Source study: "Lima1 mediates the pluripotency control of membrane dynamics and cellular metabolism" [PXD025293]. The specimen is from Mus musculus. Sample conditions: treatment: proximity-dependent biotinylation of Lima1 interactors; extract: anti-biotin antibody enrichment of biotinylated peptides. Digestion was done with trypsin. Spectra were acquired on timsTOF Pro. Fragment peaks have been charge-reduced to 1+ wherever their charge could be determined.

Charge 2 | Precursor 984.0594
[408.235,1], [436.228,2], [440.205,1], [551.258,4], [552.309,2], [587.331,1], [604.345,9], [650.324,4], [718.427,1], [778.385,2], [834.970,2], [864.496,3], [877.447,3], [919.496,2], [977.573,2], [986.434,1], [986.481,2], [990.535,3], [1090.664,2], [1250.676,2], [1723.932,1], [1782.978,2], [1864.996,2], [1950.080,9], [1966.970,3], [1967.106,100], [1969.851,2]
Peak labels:
- y_5, 604.345
- y_7 +FL, 864.496
- y_8 +L, 977.573
- y_9 +I, 1090.664
- y_14++, 834.970
- y_15 +N, 1782.978
- b_4, 436.228
- b_5 +D, 551.258
- b_6 +V, 650.324
- b_7 +Q, 778.385
- b_8 +V, 877.447
- b_9 +I, 990.535
- b_10++ +L, 552.309
- b_11 +F, 1250.676
- a_4, 408.235
- precursor, 1967.106
Interpretation: LANHDVQVILFLPNFVK - 0.99
Modifications: none
Elemental formula: C94H147N23O23
Theoretical neutral mass: 1966.1040 Da
Precursor error: +0.1 ppm
Intensity explained: 85%
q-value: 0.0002
Source protein: Enhancer of mRNA-decapping protein 3 (Edc3, Q8K2D3)
Position in protein: 357-373
Protein's organism: Mus musculus
Neutral mass: 1966.104 Da
Specificity: one end was not made by the enzyme
Order not fixed by the main ion series: L1-A2, P13-K17